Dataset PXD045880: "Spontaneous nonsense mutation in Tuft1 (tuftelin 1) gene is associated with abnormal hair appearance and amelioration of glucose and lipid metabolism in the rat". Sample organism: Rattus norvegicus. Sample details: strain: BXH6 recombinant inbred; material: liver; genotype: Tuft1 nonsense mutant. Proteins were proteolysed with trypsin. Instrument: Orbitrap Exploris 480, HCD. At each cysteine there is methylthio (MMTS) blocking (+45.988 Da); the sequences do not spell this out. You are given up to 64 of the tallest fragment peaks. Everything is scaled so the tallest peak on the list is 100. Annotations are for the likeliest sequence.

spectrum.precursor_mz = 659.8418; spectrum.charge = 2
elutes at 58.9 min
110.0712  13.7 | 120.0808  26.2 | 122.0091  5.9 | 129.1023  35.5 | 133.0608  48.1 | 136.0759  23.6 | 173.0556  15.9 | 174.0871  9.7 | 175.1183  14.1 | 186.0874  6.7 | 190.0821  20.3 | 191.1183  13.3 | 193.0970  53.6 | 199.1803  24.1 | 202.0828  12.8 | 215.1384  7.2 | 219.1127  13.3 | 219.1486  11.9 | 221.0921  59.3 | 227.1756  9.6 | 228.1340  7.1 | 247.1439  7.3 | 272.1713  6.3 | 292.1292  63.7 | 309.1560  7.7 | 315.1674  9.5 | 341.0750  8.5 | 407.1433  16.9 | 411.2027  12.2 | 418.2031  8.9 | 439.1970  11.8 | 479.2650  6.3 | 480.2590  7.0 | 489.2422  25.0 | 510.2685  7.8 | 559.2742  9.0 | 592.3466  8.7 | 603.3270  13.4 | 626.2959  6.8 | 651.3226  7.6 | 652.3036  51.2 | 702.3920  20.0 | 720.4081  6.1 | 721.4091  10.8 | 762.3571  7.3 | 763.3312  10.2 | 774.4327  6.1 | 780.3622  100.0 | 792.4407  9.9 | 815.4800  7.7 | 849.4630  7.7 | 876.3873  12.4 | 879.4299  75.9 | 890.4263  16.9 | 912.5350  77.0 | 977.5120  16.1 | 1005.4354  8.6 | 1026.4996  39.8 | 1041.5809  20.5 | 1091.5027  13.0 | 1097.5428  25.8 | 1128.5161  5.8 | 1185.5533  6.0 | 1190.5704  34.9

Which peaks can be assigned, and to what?
912.54 [y(8)], 1190.57 [y(10)], 1041.58 [y(9)], 702.39 [y(6)], 407.14 [b(3)], 175.12 [y(1)], 603.33 [y(5)], 815.48 [y(7)], 651.32 [prec-NH3++], 272.17 [y(2)]

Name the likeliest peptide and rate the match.
1. KCEPIVMTVPR (99%)
Likely co-fragmented peptide: NSLESYAFNM[Oxidation]K, charge 2, m/z 660.30; its peaks: 202.08 [b(2)], 315.17 [b(3)], 626.30 [y(5)], 876.39 [y(7)], 1005.44 [y(8)]